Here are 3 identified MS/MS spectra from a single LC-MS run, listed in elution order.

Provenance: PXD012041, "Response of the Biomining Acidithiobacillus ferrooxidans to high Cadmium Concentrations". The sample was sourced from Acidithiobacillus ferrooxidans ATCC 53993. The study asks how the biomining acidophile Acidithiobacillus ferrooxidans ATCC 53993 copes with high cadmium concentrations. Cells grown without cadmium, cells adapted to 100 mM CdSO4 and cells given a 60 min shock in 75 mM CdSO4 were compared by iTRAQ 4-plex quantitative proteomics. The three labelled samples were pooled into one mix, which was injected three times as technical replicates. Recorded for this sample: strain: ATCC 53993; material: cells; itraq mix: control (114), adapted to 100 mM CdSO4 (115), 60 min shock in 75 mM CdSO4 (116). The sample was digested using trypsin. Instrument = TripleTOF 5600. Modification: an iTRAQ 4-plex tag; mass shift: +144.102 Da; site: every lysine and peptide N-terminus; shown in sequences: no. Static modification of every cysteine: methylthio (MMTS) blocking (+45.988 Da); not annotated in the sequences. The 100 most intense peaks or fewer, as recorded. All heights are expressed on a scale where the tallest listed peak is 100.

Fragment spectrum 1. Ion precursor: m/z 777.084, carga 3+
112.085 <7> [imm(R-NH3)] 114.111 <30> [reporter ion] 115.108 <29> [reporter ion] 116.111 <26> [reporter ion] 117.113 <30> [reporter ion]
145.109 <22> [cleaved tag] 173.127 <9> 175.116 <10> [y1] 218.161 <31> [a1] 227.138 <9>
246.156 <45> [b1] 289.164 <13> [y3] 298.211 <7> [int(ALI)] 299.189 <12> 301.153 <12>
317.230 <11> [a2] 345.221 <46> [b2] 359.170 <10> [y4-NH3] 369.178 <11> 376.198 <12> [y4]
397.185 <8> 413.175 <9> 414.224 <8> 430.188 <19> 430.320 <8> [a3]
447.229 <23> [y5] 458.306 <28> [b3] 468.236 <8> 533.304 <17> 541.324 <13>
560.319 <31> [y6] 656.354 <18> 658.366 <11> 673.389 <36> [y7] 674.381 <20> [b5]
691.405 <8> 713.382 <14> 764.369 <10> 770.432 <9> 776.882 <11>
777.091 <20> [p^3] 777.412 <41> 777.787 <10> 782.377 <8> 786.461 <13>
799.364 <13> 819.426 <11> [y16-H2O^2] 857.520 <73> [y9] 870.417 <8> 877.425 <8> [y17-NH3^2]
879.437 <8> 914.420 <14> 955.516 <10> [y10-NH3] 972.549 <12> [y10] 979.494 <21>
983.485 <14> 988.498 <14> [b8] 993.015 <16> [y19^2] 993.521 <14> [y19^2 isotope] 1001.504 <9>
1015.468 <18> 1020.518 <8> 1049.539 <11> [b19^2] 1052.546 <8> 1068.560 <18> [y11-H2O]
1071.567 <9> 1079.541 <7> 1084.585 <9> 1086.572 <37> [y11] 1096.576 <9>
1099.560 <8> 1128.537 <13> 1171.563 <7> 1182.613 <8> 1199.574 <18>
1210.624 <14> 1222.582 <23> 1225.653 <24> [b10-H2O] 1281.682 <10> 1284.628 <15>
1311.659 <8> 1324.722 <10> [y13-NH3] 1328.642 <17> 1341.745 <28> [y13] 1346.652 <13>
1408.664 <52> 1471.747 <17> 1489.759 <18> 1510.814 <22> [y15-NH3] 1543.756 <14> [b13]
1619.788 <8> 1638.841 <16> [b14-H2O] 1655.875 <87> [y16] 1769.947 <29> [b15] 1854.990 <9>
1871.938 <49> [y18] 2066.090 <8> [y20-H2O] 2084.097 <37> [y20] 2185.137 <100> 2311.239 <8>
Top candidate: TVITDQGEVRNDALIIASGGR (0.99)

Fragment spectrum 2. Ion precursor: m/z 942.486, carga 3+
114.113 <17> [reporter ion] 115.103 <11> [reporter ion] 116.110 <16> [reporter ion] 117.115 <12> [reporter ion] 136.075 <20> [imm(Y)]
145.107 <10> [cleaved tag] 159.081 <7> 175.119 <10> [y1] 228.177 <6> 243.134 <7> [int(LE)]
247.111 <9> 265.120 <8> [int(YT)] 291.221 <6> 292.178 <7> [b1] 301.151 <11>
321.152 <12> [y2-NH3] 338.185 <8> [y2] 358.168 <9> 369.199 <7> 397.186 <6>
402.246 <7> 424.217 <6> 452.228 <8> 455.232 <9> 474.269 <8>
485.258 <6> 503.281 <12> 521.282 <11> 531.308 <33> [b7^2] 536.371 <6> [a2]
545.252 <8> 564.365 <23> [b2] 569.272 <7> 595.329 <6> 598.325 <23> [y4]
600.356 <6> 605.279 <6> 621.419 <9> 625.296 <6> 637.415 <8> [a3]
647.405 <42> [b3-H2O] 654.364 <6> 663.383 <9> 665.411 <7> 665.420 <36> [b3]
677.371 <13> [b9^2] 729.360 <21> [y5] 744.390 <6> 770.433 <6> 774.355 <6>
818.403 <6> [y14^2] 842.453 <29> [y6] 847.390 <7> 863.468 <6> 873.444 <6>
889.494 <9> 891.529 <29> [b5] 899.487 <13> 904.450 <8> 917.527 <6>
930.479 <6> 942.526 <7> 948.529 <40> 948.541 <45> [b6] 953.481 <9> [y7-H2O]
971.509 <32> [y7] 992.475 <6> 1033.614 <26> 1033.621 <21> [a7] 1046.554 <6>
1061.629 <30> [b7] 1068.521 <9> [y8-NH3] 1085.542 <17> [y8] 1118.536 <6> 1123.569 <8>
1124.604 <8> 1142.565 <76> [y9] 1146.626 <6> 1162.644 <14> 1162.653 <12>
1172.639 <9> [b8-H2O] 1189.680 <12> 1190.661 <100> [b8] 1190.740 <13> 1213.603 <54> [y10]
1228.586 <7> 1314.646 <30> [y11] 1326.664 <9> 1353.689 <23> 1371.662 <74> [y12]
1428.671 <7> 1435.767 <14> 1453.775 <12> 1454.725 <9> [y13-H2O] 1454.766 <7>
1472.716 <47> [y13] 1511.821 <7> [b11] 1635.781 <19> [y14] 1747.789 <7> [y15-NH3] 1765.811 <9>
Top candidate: FKTPEGLEYTGTAGNELMFIYR (0.99)

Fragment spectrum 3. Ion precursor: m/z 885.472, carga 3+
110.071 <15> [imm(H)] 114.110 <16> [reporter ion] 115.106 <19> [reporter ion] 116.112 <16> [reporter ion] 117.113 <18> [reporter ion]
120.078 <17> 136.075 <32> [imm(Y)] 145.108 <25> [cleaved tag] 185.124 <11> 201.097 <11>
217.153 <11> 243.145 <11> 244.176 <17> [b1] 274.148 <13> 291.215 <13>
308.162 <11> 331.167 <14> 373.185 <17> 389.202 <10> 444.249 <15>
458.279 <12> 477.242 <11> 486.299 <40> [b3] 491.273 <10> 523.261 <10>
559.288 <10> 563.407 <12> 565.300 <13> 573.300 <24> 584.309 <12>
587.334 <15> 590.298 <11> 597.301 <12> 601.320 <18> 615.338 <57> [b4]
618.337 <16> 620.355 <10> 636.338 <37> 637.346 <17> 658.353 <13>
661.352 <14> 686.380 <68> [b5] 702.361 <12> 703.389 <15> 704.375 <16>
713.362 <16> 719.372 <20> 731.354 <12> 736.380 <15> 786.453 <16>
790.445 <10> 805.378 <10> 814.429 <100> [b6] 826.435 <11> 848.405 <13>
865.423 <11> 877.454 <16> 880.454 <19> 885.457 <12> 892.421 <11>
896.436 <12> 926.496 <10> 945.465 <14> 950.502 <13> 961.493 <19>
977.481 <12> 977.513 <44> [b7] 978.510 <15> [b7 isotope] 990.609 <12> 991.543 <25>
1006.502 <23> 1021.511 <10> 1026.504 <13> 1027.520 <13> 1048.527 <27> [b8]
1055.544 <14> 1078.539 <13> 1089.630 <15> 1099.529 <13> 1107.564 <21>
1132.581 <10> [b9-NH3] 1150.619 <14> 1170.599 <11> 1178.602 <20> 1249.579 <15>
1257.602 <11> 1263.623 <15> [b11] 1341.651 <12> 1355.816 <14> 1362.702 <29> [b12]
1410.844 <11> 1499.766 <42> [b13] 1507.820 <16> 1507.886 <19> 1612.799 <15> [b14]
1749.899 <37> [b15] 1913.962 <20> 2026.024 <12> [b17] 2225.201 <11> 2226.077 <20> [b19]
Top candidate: VLEEAQYATGGVHIHYLEALLAL (0.99)